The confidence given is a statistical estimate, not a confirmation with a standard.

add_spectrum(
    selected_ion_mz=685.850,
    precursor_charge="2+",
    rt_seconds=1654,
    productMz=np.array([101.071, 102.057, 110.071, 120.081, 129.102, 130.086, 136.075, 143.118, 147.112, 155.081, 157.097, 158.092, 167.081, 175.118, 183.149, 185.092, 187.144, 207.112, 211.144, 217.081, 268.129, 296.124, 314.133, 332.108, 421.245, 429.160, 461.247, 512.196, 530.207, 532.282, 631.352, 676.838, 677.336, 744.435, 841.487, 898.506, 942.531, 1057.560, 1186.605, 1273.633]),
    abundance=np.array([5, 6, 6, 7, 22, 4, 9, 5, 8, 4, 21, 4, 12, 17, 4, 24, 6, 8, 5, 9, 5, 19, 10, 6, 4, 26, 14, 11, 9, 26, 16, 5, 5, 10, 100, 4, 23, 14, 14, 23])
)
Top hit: PSEDTPLVAGSAAR (confidence 0.99)
Molecular formula: C57H95N17O22
Matched intensity: 81%
Bond coverage: 10 of 13
Protein match: Uncharacterized protein (PTTT1_LOCUS47320, A0A8J9SGG1)
Position in protein: 2-15
Measured neutral mass: 1369.685 Da
Order not shown by the fragments: G10-A13
Ions assigned:
a2: 157.097
y1-NH3: 158.092
b2-H2O: 167.081
y1: 175.118
PL-CO internal: 183.149
b2: 185.092
PL internal: 211.144
SE internal: 217.081
b3-H2O: 296.124
b3: 314.133
SED internal: 332.108
y9²⁺: 421.245
b4: 429.160
y5: 461.247
b5-H2O: 512.196
b5: 530.207
y6: 532.282
y7: 631.352
precursor-H2O²⁺: 676.838
precursor-NH3²⁺: 677.336
y8: 744.435
y9: 841.487
y10: 942.531
y11: 1057.560
y12: 1186.605
y13: 1273.633

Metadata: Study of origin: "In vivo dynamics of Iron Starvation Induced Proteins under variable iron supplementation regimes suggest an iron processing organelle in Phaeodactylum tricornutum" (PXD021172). The material is from Phaeodactylum tricornutum. Recorded for this sample: material: cells. The proteins had been digested by trypsin. Mass spectrometer: Q Exactive Plus.